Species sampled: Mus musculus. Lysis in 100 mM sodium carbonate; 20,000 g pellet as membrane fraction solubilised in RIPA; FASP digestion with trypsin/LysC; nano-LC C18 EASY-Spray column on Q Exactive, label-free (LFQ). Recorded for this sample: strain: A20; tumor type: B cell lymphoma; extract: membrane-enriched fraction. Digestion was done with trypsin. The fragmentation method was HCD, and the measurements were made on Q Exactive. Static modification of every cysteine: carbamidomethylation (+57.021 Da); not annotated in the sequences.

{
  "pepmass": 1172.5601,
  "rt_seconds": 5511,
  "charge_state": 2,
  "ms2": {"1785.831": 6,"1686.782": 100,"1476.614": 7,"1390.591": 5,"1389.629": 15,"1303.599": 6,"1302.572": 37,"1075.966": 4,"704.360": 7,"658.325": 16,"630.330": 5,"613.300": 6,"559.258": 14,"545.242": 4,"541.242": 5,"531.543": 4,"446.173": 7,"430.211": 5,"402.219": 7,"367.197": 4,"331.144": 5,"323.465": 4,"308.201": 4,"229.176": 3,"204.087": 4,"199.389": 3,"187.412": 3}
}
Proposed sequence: LCGVEVPLSSPAADEDAETEVR 0.90
Mods: only the fixed ones
Elemental formula: C97H158N26O39S
Error: +6.7 ppm
Bond coverage: 7 of 21
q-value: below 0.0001
Protein match: Sphingosine-1-phosphate phosphatase 1 (Sgpp1, Q9JI99)
Location: 26-47
Taxon: Mus musculus
Measured neutral mass: 2343.106 Da
Residues the ladder does not order: L1-G3, P7-S9, P11-D16, A17-R22
Ions assigned:
- 704.360: y6+
- 1302.572: y12+
- 1389.629: y13+
- 1686.782: y16+
- 1785.831: y17+
- 331.144: b3+
- 430.211: b4+
- 559.258: b5+
- 658.325: b6+
- 541.242: b5-H2O+
- 402.219: a4+
- 630.330: a6+
- 446.173: int CGVE